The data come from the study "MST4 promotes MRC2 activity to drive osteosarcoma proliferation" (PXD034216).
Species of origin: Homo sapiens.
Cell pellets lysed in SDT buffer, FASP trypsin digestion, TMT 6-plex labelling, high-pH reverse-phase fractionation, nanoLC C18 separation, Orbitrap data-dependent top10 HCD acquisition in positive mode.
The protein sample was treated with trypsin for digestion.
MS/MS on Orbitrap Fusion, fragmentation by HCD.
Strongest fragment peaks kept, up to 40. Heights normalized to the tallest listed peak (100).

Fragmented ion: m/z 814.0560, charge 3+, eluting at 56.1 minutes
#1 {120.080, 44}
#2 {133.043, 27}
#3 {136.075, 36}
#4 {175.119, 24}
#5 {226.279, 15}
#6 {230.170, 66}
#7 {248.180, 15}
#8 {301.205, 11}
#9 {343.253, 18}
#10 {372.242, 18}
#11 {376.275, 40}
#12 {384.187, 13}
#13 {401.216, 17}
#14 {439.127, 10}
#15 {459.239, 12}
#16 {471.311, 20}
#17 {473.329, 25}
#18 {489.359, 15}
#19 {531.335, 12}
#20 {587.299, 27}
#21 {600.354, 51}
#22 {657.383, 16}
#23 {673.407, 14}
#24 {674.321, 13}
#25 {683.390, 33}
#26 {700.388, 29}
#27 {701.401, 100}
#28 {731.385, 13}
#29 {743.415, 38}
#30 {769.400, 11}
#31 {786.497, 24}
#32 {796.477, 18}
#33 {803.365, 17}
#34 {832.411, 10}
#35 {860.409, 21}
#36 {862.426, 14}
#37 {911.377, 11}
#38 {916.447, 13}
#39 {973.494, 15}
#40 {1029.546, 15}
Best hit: (tmt)-NDQLC(cam)LC(cam)YDLLEC(cam)LPER (confidence 0.99)
Modifications: a TMT 6/10/11-plex tag on the N-terminus, carbamidomethylation on C5, carbamidomethylation on C7 and carbamidomethylation on C13
Theoretical neutral mass: 2439.1435 Da
Mass error: +1.1 ppm
Cleavages seen: 11 of 16
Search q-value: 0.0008
Source protein: NBAS subunit of NRZ tethering complex (NBAS, A2RRP1)
Position in protein: 1005-1021
Taxon: Homo sapiens
Labelled peaks:
- y1, 175.119
- y3, 401.216
- y5, 674.321
- y6, 803.365
- y7, 916.447
- y8, 1029.546
- b2, 459.239
- b3, 587.299
- b4, 700.388
- b5, 860.409
- b6, 973.494
- y3-17, 384.187
- a5, 832.411
- int. C(cam)YD, 439.127
- immonium C(cam), 133.043
- immonium Y, 136.075
- tag ion, 230.170